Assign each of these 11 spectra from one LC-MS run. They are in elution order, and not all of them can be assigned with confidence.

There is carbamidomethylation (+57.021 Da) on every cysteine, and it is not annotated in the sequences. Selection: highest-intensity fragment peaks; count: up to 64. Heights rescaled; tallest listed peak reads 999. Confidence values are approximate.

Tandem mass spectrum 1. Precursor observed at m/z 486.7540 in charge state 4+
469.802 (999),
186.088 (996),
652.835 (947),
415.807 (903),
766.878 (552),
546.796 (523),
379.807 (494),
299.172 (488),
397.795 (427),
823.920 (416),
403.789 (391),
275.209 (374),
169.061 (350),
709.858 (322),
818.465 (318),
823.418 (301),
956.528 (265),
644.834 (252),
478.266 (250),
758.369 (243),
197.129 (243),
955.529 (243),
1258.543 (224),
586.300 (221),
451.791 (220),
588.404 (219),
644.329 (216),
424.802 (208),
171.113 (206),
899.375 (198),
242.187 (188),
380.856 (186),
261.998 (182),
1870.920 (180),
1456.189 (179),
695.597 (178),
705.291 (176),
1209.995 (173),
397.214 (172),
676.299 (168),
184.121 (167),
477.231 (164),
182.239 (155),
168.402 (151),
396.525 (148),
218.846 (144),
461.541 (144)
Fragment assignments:
275.209  y(2)
588.404  y(5)
818.465  y(7)
955.529  y(8)
478.266  y(8) 2+
546.796  y(9) 2+
652.835  y(11) 2+
709.858  y(12) 2+
766.878  y(13) 2+
823.418  y(14) 2+
171.113  b(2)
299.172  b(3)
644.329  y(11)-NH3 2+
758.369  y(13)-NH3 2+
644.834  y(11)-NH3 2+ isotope
823.920  y(14) 2+ isotope
956.528  y(8) isotope
Candidate: IGQINNPDHHDDSLIKK
Probability: 0.99
Not ruled out: none
Theoretical neutral mass: 1942.9861 Da | Precursor error: +0.4 ppm | Share of listed intensity explained: 41%

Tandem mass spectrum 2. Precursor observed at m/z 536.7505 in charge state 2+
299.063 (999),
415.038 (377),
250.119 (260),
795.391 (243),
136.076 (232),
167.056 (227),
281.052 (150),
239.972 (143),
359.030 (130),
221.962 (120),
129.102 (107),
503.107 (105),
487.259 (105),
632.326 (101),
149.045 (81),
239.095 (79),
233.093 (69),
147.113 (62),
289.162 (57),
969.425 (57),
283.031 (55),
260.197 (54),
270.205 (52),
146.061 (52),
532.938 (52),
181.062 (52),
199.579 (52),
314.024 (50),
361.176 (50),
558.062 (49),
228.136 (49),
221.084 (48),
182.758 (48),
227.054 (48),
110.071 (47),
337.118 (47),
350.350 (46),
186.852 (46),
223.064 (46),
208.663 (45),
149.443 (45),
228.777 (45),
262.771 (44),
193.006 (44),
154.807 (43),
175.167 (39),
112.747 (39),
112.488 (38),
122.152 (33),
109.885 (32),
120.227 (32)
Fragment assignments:
147.113  y(1)
260.197  y(2)
632.326  y(5)
795.391  y(6)
129.102  y(1)-H2O
250.119  a(2)
136.076  immonium Y
Candidate: NYYEENIK
Probability: 0.70
Not ruled out: none

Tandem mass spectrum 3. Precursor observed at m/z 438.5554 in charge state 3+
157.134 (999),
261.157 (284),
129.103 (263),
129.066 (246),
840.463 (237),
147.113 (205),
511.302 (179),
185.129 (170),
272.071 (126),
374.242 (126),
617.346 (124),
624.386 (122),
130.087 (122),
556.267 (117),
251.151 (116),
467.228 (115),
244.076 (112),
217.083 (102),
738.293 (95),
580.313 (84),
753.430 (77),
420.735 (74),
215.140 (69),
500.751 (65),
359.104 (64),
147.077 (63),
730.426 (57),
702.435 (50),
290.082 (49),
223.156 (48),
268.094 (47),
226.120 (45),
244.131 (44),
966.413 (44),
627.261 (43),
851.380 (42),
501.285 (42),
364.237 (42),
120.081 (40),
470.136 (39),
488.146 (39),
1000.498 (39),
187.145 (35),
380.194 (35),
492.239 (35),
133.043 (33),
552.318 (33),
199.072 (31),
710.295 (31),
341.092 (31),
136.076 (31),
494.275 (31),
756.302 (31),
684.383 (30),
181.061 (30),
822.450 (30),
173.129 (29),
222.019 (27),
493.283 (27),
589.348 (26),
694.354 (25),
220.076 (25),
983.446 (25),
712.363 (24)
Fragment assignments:
147.113  y(1)
261.157  y(2)
374.242  y(3)
511.302  y(4)
624.386  y(5)
753.430  y(6)
840.463  y(7)
420.735  y(7) 2+
1000.498  y(8)
500.751  y(8) 2+
185.129  b(2)
129.103  y(1)-H2O
130.087  y(1)-NH3
244.131  y(2)-NH3
494.275  y(4)-NH3
822.450  y(7)-H2O
492.239  y(8)-NH3 2+
556.267  y(9)-H2O 2+
157.134  a(2)
199.072  internal-SE-H2O
217.083  internal-SE
223.156  internal-LH-CO
251.151  internal-LH
272.071  internal-EC-H2O
290.082  internal-EC
364.237  internal-LHI
380.194  internal-ELH
467.228  internal-SELH
493.283  internal-ELHI
133.043  immonium C(cam)
Candidate: AIECSELHINK
Probability: 0.99
Not ruled out: none
Theoretical neutral mass: 1312.6445 Da | Precursor error: -0.1 ppm | Share of listed intensity explained: 69%

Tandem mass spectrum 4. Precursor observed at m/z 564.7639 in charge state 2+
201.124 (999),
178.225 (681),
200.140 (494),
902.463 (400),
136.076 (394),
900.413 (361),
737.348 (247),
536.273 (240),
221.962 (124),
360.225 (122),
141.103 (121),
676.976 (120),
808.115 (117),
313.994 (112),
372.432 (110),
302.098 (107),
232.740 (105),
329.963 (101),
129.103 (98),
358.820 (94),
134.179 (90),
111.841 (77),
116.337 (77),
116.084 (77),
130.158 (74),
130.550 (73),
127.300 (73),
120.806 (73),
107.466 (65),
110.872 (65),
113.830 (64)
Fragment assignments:
536.273  y(4)
737.348  y(6)
900.413  y(7)
129.103  y(1)-H2O
201.124  a(2)
136.076  immonium Y
Candidate: DIYNSPYEK
Probability: 0.80
Not ruled out: none

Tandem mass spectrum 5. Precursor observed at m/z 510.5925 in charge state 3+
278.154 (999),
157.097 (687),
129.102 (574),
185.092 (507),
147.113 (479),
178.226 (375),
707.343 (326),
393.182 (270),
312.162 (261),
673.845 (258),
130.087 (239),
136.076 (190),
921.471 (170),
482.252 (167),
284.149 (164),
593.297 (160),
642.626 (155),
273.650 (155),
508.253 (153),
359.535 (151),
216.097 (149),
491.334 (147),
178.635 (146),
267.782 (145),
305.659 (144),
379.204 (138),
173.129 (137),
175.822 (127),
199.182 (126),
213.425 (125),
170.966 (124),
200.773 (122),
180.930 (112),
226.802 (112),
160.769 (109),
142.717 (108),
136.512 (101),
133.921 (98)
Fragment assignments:
147.113  y(1)
278.154  y(2)
393.182  y(3)
593.297  y(5)
707.343  y(6)
921.471  y(8)
185.092  b(2)
129.102  y(1)-H2O
130.087  y(1)-NH3
157.097  a(2)
216.097  internal-NT
Candidate: SPSLSHTINTVDMK
Probability: 0.99
Not ruled out: none
Theoretical neutral mass: 1528.7555 Da | Precursor error: +0.1 ppm | Share of listed intensity explained: 52%

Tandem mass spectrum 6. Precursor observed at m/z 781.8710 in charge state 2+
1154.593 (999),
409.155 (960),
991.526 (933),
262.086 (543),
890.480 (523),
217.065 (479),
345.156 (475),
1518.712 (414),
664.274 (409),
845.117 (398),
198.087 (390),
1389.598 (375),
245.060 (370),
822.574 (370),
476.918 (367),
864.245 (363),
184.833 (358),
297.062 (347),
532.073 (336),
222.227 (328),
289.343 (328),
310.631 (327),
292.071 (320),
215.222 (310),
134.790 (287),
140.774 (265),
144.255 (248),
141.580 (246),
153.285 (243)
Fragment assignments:
890.480  y(7)
991.526  y(8)
1154.593  y(9)
262.086  b(2)
409.155  b(3)
198.087  b(2)-CH4SO
245.060  b(2)-NH3
345.156  b(3)-CH4SO
Candidate: M(ox)NFYTNVECIKK
Probability: 0.90
Not ruled out: none
Theoretical neutral mass: 1561.7269 Da | Precursor error: +0.4 ppm | Share of listed intensity explained: 42%

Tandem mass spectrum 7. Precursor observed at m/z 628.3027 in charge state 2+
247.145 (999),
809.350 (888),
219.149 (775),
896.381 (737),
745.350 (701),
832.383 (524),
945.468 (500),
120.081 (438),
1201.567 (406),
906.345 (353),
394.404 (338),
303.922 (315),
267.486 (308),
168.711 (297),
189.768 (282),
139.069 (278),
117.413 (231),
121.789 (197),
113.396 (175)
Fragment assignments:
809.350  y(7)
896.381  y(8)
247.145  b(2)
745.350  y(7)-CH4SO
832.383  y(8)-CH4SO
945.468  y(9)-CH4SO
219.149  a(2)
120.081  immonium F
Candidate: VFLSPSTDSM(ox)R
Probability: 0.90
Not ruled out: none
Theoretical neutral mass: 1254.5914 Da | Precursor error: -0.5 ppm | Share of listed intensity explained: 64%

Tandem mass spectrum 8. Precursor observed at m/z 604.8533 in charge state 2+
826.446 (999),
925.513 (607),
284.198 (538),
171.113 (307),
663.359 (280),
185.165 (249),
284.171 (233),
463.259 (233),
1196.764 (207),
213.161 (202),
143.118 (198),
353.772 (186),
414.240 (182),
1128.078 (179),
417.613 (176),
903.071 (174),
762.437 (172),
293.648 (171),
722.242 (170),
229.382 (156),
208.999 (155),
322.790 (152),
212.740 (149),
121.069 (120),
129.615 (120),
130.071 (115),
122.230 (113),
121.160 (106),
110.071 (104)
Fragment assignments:
284.171  y(2)
826.446  y(7)
925.513  y(8)
463.259  y(8) 2+
171.113  b(2)
284.198  b(3)
143.118  a(2)
185.165  internal-IV-CO
213.161  internal-IV
110.071  immonium H
Candidate: VAIVSENLVHK
Probability: 0.90
Not ruled out: none
Theoretical neutral mass: 1207.6925 Da | Precursor error: -0.4 ppm | Share of listed intensity explained: 54%

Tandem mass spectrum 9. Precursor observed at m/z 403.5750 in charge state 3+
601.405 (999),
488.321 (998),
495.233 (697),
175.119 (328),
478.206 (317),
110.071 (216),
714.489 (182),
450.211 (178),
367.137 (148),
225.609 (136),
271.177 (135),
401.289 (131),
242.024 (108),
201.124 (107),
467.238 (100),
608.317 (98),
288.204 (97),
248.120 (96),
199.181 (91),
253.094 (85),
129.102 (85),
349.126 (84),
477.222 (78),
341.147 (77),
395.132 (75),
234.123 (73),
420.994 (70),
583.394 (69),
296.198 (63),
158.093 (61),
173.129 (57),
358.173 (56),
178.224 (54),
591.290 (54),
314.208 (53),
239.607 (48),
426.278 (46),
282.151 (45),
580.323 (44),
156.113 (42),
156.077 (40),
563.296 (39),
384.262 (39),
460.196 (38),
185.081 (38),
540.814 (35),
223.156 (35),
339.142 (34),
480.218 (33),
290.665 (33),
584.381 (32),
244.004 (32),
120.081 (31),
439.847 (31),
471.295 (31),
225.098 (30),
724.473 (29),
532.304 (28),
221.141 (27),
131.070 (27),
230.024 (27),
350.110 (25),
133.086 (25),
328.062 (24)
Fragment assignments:
175.119  y(1)
288.204  y(2)
401.289  y(3)
488.321  y(4)
601.405  y(5)
714.489  y(6)
426.278  y(7) 2+
540.814  y(9) 2+
358.173  b(3)
495.233  b(4)
248.120  b(4) 2+
608.317  b(5)
158.093  y(1)-NH3
271.177  y(2)-NH3
384.262  y(3)-NH3
471.295  y(4)-NH3
583.394  y(5)-H2O
584.381  y(5)-NH3
532.304  y(9)-NH3 2+
341.147  b(3)-NH3
477.222  b(4)-H2O
478.206  b(4)-NH3
239.607  b(4)-NH3 2+
591.290  b(5)-NH3
467.238  a(4)
580.323  a(5)
173.129  internal-LS-CO
201.124  internal-LS
225.098  internal-DH-CO
253.094  internal-DH
296.198  internal-ILS-H2O
314.208  internal-ILS
367.137  internal-NDH
480.218  internal-NDHI
110.071  immonium H
Candidate: KNDHILSLIR
Probability: 0.99
Not ruled out: none
Theoretical neutral mass: 1207.7037 Da | Precursor error: -0.4 ppm | Share of listed intensity explained: 78%

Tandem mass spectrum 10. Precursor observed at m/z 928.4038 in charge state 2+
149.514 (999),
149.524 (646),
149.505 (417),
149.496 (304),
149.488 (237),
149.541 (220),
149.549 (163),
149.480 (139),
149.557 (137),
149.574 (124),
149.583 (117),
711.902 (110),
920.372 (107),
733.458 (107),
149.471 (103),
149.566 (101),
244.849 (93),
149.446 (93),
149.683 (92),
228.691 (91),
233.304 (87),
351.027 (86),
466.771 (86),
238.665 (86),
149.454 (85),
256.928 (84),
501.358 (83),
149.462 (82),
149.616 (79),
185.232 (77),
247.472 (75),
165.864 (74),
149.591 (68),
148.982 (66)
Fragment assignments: none
Candidate: no peptide assigned

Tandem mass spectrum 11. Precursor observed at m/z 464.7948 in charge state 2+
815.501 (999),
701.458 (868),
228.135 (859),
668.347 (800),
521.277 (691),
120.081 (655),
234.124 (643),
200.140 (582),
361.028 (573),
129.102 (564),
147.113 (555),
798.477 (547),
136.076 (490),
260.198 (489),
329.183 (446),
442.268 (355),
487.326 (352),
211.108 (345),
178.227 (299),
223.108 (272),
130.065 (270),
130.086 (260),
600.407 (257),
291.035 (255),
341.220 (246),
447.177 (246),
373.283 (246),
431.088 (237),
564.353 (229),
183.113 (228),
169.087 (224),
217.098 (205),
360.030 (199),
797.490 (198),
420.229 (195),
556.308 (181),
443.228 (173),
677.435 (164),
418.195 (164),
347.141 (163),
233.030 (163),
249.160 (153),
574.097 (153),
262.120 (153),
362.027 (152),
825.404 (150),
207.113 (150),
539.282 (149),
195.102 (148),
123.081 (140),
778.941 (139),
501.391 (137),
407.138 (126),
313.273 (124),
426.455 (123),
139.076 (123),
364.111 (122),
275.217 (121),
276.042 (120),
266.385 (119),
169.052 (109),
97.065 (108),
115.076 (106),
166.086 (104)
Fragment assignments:
147.113  y(1)
260.198  y(2)
373.283  y(3)
487.326  y(4)
600.407  y(5)
701.458  y(6)
815.501  y(7)
228.135  b(2)
329.183  b(3)
442.268  b(4)
556.308  b(5)
129.102  y(1)-H2O
130.086  y(1)-NH3
797.490  y(7)-H2O
798.477  y(7)-NH3
211.108  b(2)-NH3
539.282  b(5)-NH3
200.140  a(2)
341.220  internal-LNL
443.228  internal-NTLN
Candidate: INTLNLLK
Probability: 0.98
Not ruled out: none
Theoretical neutral mass: 927.5753 Da | Precursor error: -0.3 ppm | Share of listed intensity explained: 46%

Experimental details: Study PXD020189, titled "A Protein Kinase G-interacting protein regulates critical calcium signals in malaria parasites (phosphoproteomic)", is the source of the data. The sample is from Plasmodium berghei ANKA. Digestion was done with trypsin. Measurements were performed with Orbitrap Fusion Lumos as the instrument.